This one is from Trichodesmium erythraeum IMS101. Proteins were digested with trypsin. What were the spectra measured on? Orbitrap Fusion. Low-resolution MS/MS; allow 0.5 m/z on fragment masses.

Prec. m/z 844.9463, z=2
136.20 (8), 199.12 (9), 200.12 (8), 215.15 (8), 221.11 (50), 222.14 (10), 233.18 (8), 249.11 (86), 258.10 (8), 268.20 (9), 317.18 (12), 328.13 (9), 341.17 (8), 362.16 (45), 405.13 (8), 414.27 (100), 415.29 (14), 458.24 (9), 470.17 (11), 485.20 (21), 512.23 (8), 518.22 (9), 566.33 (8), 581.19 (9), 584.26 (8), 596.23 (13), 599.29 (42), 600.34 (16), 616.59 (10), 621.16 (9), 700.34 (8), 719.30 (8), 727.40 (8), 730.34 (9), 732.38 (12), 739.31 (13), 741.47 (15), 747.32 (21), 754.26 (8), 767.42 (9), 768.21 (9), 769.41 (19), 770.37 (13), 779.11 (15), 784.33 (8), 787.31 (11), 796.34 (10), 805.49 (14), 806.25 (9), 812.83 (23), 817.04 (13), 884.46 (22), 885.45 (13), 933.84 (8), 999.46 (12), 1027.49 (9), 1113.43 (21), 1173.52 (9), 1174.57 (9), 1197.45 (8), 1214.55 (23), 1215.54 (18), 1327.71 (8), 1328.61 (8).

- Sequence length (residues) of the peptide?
  The peptide is 16 residues long.

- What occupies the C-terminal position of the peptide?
  K, lysine.

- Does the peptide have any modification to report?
  Modifications to report: none.

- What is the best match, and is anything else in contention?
  TFILTNDDGINAPGIK (confidence 99%)

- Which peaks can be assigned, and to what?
  317.18: y3
414.27: y4
485.20: y5
599.29: y6
769.41: y8
884.46: y9
999.46: y10
1113.43: y11
1214.55: y12
1327.71: y13
249.11: b2
362.16: b3
805.49: b7
787.31: b7-H2O
221.11: a2
415.29: y4 M+1
600.34: y6 M+1
885.45: y9 M+1
1215.54: y12 M+1
1328.61: y13 M+1